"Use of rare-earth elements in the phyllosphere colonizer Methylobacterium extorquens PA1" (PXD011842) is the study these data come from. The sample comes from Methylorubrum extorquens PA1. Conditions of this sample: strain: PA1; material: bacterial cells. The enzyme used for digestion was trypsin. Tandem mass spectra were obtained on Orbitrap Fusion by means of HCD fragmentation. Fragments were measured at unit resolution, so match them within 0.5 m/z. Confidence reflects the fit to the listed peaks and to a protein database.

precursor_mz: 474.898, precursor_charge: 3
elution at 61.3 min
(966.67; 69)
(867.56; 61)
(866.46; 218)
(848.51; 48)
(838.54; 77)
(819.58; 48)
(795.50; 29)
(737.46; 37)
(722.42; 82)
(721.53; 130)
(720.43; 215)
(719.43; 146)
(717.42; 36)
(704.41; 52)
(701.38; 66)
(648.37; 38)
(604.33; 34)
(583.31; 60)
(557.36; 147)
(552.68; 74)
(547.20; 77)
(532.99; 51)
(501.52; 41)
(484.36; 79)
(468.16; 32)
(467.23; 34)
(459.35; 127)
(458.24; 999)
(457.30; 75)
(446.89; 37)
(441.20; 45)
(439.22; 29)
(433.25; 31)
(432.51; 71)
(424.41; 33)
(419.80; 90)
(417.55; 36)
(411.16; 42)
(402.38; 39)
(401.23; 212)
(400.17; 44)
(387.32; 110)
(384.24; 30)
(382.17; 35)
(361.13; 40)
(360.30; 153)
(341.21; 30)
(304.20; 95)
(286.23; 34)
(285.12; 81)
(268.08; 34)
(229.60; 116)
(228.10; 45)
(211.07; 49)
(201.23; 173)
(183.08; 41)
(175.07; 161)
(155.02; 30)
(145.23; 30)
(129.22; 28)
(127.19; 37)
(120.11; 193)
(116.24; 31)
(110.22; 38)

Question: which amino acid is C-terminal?
Arginine, written R.

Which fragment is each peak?
- 458.24: y4
- 866.46: b7
- 401.23: y3
- 120.11: imm(F)
- 201.23: y3^2+
- 175.07: y1
- 360.30: b6^2+
- 557.36: y5
- 719.43: b6
- 459.35: y4 M+1
- 229.60: y4^2+ or b4^2+
- 304.20: y2
- 457.30: b4
- 701.38: b6-H2O
- 867.56: b7 M+1
- 704.41: y6
- 819.58: y7
- 402.38: y3 M+1
- 110.22: imm(H)
- 604.33: b5
- 384.24: y3-NH3
- 145.23: a2
- 439.22: b4-H2O

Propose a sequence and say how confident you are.
1. ATFHFDFVGPER	0.99